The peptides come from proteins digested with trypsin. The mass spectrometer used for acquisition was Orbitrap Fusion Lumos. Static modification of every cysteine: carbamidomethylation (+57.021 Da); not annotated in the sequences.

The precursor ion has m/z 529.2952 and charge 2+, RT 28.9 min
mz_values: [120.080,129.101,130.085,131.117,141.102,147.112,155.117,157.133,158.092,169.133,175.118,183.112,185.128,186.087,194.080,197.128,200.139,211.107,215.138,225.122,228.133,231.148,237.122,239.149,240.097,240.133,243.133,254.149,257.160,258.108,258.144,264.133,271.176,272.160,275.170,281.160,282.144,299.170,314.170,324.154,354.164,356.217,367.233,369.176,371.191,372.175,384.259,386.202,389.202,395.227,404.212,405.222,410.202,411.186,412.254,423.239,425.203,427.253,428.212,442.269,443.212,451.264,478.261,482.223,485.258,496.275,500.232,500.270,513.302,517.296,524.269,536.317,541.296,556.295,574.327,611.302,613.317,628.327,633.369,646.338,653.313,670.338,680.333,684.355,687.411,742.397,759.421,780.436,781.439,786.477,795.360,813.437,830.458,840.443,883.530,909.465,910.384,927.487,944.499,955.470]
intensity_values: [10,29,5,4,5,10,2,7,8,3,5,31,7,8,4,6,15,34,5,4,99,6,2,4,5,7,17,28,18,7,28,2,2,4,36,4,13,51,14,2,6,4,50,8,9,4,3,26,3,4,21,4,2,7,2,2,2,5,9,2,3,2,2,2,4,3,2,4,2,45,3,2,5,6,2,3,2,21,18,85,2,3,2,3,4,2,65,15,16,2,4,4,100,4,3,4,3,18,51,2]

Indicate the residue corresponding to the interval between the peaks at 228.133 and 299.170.
The interval measures 71.037 and matches alanine (A), residue mass 71.037.

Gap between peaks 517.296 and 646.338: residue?
Difference 129.042, in line with glutamate (E) (residue mass 129.043).

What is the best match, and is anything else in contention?
LNALELEQK, high

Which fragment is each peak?
830.458 is y7, 228.133 is b2, 646.338 is y5, 759.421 is y6, 299.170 is b3, 944.499 is y8, 517.296 is y4, 275.170 is y2, 211.107 is b2-NH3, 129.101 is y1-H2O, 258.144 is y2-NH3, 386.202 is y3-H2O, 628.327 is y5-H2O, 404.212 is y3, 257.160 is y2-H2O, 243.133 is int LE, 200.139 is a2, 314.170 is int ALE, 282.144 is b3-NH3, 147.112 is y1, 428.212 is int NALE, 371.191 is int LEQ, 158.092 is int NA-CO, 186.087 is int NA, 185.128 is int AL, 157.133 is int AL-CO, 258.108 is int EQ, 354.164 is int ELE-H2O, 427.253 is int ALEL, 130.085 is y1-NH3, 240.097 is int EQ-H2O, 541.296 is b5, 215.138 is int LE-CO, 372.175 is int ELE, 485.258 is int LELE, 395.227 is b4-NH3, 356.217 is int LEL, 225.122 is int LE-H2O, 281.160 is b3-H2O, 813.437 is y7-NH3, 500.270 is y4-NH3, 384.259 is a4, 524.269 is b5-NH3, 500.232 is int ELEQ, 271.176 is a3, 412.254 is b4, 742.397 is y6-NH3, 513.302 is a5
Apparently also in the isolation window: KFFPVYVR/2 at m/z 528.30, with 175.118 is y1, 423.239 is b3, 536.317 is y4, 633.369 is y5, 780.436 is y6